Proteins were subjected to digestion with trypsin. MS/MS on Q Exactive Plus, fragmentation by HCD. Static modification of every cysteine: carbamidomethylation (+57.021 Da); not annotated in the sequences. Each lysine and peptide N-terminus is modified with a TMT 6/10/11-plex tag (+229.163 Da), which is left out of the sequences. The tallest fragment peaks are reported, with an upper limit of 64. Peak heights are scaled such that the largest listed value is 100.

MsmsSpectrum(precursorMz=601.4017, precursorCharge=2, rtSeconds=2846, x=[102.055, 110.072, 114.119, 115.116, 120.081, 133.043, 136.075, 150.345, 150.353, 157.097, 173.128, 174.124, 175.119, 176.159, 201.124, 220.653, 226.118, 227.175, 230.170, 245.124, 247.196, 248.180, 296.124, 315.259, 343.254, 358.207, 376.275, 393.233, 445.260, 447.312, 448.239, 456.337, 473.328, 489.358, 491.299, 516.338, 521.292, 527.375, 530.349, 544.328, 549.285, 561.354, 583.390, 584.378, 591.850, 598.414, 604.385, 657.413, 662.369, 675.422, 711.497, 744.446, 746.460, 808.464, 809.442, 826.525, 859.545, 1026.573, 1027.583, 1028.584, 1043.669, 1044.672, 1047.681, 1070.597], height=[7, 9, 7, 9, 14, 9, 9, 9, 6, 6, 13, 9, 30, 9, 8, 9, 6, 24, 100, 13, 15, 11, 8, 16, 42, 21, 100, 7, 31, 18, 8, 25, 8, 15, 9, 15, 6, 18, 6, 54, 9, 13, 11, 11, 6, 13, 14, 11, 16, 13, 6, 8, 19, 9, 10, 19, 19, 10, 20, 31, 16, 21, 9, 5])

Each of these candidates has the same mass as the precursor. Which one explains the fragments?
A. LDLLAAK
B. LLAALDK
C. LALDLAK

Selected: B, LLAALDK.

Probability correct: 0.99
Annotated peaks:
230.170: intact tag
315.259: a(1)
343.254: b(1)
376.275: y(1)
456.337: b(2)
491.299: y(2)
527.375: b(3)
598.414: b(4)
604.385: y(3)
657.413: y(4)-18
675.422: y(4)
711.497: b(5)
746.460: y(5)
826.525: b(6)
859.545: y(6)